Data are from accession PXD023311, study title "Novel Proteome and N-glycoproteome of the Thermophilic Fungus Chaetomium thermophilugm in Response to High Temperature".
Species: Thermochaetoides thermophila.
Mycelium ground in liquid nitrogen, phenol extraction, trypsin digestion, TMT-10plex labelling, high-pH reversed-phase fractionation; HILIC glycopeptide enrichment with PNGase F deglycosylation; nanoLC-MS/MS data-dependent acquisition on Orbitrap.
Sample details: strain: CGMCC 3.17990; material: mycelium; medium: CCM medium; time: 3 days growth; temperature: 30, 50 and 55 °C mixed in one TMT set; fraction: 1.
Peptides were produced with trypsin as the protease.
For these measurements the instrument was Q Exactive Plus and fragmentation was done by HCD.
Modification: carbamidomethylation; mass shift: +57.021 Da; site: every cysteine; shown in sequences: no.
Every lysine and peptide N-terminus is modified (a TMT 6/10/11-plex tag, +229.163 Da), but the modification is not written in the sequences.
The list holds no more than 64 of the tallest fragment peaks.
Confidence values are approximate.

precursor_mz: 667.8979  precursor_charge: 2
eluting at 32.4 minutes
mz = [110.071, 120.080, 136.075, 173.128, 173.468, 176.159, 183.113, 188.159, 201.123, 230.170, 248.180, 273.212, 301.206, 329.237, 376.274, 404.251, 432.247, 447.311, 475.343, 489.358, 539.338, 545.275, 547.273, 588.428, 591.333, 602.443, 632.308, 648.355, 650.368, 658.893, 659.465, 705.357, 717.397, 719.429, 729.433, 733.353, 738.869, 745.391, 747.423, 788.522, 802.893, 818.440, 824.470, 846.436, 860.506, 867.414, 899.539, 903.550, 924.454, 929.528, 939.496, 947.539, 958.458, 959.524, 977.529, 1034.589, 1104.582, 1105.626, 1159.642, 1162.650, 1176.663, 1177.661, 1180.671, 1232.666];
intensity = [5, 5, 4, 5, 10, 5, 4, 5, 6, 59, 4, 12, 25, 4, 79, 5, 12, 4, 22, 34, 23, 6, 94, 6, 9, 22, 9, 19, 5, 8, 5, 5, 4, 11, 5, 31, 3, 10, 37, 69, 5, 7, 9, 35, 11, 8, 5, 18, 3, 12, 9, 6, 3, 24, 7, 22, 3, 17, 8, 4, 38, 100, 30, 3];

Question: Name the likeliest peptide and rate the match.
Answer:
- AMDWLLK [very strong]

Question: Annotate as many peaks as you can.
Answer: 376.274 (y1 +K), 489.358 (y2 +L), 602.443 (y3 +L), 788.522 (y4 +W), 903.550 (y5 +D), 1034.589 (y6 +M), 301.206 (b1 +A), 432.247 (b2 +M), 547.273 (b3 +D), 733.353 (b4 +W), 846.436 (b5 +L), 959.524 (b6 +L), 273.212 (a1), 404.251 (a2), 705.357 (a4), 818.440 (a5), 658.893 (p-18^2), 230.170 (cleaved tag)
Another precursor seems to contribute: VFDGVISIDGVEYK, charge 3, m/z 667.04; its peaks: 539.338 (y2), 591.333 (b3), 648.355 (b4), 747.423 (b5), 824.470 (y5), 860.506 (b6), 939.496 (y6), 947.539 (b7), 1232.666 (b10)